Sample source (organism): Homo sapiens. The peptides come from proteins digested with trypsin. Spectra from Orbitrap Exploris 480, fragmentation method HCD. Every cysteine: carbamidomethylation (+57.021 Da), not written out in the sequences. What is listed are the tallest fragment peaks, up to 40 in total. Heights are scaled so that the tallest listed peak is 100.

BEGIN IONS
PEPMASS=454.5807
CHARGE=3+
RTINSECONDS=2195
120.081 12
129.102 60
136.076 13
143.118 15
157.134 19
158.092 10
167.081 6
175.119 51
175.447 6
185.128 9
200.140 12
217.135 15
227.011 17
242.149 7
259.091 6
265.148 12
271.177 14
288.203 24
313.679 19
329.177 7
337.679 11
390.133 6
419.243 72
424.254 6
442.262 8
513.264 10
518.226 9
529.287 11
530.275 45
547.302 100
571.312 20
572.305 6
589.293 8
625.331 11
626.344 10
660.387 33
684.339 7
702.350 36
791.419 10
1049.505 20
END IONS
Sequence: LAKEEMLQMIR (prob. 99%)
Precursor error: -0.3 ppm; Explained intensity: 69%; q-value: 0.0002; Organism: Homo sapiens; Order not shown by the fragments: L1-A2
Matched peaks:
- 175.119: y1
- 288.203: y2
- 419.243: y3
- 547.302: y4
- 660.387: y5
- 791.419: y6
- 1049.505: y8
- 185.128: b2
- 442.262: b4
- 571.312: b5
- 702.350: b6
- 158.092: y1-NH3
- 271.177: y2-NH3
- 529.287: y4-H2O
- 530.275: y4-NH3
- 424.254: b4-H2O
- 684.339: b6-H2O
- 157.134: a2
- 200.140: int. AK
- 242.149: int. LQ
- 259.091: int. EE
- 390.133: int. EEM
- 518.226: int. KEEM